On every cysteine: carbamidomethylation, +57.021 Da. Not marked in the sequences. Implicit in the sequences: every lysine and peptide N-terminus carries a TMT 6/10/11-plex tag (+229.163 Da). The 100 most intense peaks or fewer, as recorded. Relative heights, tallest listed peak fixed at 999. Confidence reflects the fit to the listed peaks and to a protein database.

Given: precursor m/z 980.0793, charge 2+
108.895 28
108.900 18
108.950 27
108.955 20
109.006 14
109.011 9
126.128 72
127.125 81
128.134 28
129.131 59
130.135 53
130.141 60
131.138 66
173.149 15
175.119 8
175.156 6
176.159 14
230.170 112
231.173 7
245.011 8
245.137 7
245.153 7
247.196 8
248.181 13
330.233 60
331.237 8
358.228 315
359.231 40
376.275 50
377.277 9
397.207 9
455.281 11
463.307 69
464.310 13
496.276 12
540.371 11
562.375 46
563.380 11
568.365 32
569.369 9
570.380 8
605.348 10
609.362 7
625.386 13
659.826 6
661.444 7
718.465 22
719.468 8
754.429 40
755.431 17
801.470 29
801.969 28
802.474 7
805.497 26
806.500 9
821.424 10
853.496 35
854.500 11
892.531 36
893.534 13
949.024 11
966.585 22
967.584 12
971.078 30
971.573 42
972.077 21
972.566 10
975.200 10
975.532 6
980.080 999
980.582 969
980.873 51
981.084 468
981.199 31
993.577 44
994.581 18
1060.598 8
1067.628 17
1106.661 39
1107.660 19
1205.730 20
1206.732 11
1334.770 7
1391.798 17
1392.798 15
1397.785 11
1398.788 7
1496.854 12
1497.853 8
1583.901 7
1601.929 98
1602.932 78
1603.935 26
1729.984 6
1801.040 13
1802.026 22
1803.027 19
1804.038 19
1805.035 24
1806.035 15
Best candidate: QPLGEVLTSSGVVSK 99%
Modified residues: only the fixed ones
Molecular formula: C81[13C]8H153N19[15N]2O27
Precursor mass error: -0.7 ppm
Measured neutral mass: 1958.144 Da
Ion assignments: 126.128: reporter ion, 127.125: reporter ion, 128.134: reporter ion, 129.131: reporter ion, 130.135: reporter ion, 130.141: reporter ion, 131.138: reporter ion, 230.170: intact tag, 231.173: intact tag isotope, 330.233: a1, 331.237: a1 isotope, 358.228: b1, 359.231: b1 isotope, 376.275: y1, 377.277: y1 isotope, 397.207: internal-PLGE, 455.281: b2, 463.307: y2, 464.310: y2 isotope, 496.276: internal-PLGEV, 540.371: a3, 562.375: y3, 563.380: y3 isotope, 568.365: b3, 569.369: b3 isotope, 609.362: internal-PLGEVL, 625.386: b4, 661.444: y4, 718.465: y5, 719.468: y5 isotope, 754.429: b5, 755.431: b5 isotope, 801.470: y14++, 801.969: y14++ isotope, 802.474: y14++ 2nd isotope, 805.497: y6, 806.500: y6 isotope, 853.496: b6, 854.500: b6 isotope, 892.531: y7, 893.534: y7 isotope, 966.585: b7, 967.584: b7 isotope, 971.078: precursor-H2O++, 971.573: precursor-NH3++, 972.077: precursor-NH3++ isotope, 980.080: precursor++, 980.582: precursor++ isotope, 981.084: precursor++ 2nd isotope, 993.577: y8, 994.581: y8 isotope, 1067.628: b8, 1106.661: y9, 1107.660: y9 isotope, 1205.730: y10, 1206.732: y10 isotope, 1334.770: y11, 1391.798: y12, 1392.798: y12 isotope, 1397.785: b12, 1398.788: b12 isotope, 1496.854: b13, 1497.853: b13 isotope, 1601.929: y14, 1602.932: y14 isotope, 1603.935: y14 2nd isotope

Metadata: The biological material was derived from Oceanidesulfovibrio marinus. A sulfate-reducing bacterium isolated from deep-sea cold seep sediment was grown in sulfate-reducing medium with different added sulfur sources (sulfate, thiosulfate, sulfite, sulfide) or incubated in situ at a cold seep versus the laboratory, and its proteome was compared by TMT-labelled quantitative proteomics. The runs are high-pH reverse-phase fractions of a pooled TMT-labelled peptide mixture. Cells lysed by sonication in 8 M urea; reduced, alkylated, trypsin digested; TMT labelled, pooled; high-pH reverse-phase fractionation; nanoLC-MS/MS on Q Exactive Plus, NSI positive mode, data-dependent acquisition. The sample: run type: fraction series; strain: CS1; material: cells. For digestion, trypsin was used. Precursors were fragmented using HCD; instrument: Q Exactive Plus.